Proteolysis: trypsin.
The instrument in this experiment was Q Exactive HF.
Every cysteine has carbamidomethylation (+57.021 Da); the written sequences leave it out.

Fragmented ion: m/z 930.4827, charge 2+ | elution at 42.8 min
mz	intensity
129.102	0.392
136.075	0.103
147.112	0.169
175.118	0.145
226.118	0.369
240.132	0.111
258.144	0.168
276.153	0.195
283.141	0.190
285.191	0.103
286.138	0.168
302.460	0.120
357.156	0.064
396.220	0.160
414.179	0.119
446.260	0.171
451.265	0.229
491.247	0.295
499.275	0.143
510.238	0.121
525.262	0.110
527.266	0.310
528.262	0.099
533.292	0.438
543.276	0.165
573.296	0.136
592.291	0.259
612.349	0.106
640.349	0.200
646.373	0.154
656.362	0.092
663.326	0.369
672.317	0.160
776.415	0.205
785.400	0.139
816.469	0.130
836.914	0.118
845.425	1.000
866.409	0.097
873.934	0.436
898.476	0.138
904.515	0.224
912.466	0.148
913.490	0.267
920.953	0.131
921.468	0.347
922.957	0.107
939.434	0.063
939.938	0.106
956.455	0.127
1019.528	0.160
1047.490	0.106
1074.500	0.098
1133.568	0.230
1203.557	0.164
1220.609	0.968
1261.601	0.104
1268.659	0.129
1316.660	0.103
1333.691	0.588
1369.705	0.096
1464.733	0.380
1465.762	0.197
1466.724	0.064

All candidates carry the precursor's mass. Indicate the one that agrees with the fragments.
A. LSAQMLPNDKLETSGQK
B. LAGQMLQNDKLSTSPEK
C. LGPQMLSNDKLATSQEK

C: LGPQMLSNDKLATSQEK.

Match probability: 0.99
Annotation: 129.102 is y(1)-H2O, 147.112 is y(1), 226.118 is PQ internal, 258.144 is y(2)-H2O, 276.153 is y(2), 283.141 is GPQ internal, 357.156 is PQM internal, 396.220 is b(4), 414.179 is GPQM internal, 491.247 is y(4), 510.238 is b(5)-NH3, 527.266 is b(5), 592.291 is y(5), 612.349 is a(6), 640.349 is b(6), 663.326 is y(6), 776.415 is y(7), 836.914 is y(15)-NH3 2+, 845.425 is y(15) 2+, 873.934 is y(16) 2+, 904.515 is y(8), 921.468 is p-H2O 2+, 939.434 is b(9)-NH3, 956.455 is b(9), 1019.528 is y(9), 1133.568 is y(10), 1220.609 is y(11), 1268.659 is b(12), 1316.660 is y(12)-NH3, 1333.691 is y(12), 1369.705 is b(13), 1464.733 is y(13)